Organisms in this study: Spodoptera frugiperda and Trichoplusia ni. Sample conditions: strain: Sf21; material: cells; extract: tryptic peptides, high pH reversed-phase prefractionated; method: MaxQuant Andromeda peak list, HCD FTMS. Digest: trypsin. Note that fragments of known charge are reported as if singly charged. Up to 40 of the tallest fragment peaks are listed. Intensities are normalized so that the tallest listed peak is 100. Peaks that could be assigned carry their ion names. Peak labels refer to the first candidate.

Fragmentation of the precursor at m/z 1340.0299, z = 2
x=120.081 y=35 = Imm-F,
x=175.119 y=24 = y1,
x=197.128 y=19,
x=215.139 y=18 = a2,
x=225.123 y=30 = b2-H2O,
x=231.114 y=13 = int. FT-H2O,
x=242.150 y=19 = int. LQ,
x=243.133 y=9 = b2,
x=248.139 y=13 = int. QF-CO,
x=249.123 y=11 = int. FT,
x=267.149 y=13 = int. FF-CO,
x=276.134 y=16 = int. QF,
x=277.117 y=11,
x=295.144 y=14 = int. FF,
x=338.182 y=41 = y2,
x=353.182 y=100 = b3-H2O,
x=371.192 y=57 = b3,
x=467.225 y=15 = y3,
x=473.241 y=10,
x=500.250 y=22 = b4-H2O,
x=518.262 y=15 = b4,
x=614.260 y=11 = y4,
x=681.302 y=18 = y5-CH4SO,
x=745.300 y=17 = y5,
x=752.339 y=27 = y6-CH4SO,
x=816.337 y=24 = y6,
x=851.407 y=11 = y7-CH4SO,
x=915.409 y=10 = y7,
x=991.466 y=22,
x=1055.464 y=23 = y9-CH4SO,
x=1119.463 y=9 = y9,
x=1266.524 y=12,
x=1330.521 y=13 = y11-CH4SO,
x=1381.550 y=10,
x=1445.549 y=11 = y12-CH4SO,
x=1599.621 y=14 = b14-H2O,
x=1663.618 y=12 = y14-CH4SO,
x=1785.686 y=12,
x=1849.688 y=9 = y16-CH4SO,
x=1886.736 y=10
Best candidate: ELQFFTGESMDC(+57.02)DGM(+15.99)VAMM(+15.99)EYR (prob. 90%)
Chemical formula: C111H167N27O40S5 | Precursor mass error: -0.5 ppm | Explained intensity: 86% | Cleavages seen: 11 of 21 | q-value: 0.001 | Measured neutral mass: 2678.045 Da | Order taken from the database: E1-L2, F5-D13, G14-M15